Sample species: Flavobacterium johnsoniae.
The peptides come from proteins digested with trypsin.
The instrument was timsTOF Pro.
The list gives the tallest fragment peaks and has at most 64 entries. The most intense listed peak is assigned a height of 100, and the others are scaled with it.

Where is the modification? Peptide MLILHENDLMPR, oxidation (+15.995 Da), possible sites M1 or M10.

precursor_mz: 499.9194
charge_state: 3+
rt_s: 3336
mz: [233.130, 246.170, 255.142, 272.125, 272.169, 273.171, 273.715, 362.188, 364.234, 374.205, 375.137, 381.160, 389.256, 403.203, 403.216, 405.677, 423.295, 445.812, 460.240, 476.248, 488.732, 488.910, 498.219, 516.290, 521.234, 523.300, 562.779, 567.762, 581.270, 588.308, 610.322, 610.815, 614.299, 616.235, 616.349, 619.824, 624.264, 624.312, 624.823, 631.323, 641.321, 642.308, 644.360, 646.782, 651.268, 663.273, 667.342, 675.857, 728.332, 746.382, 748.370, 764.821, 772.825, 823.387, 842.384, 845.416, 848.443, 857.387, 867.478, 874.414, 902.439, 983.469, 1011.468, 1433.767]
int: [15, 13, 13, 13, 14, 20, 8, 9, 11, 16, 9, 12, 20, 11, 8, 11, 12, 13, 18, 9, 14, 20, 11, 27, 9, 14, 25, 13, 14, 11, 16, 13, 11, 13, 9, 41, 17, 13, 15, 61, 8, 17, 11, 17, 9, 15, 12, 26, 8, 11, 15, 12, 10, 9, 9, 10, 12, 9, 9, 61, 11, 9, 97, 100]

Position of the modification: M1. Written out: M[Oxidation]LILHENDLMPR. There is a fit between y5 at 631.323, y7 at 874.414 and y8 at 1011.468 and M1, and none between y5 at 631.323, y7 at 874.414 and y8 at 1011.468 and M10.

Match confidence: high, 90%
Marked peaks:
* 233.130 = a2
* 255.142 = y2-NH3
* 272.169 = y2
* 364.234 = ILH internal
* 374.205 = b3
* 403.216 = y3
* 423.295 = b4-CH4SO
* 516.290 = y4
* 562.779 = y9 2+
* 610.322 = y10-H2O 2+
* 610.815 = y10-NH3 2+
* 614.299 = y5-NH3
* 631.323 = y5
* 667.342 = y11-NH3 2+
* 675.857 = y11 2+
* 728.332 = y6-NH3
* 857.387 = y7-NH3
* 874.414 = y7
* 1011.468 = y8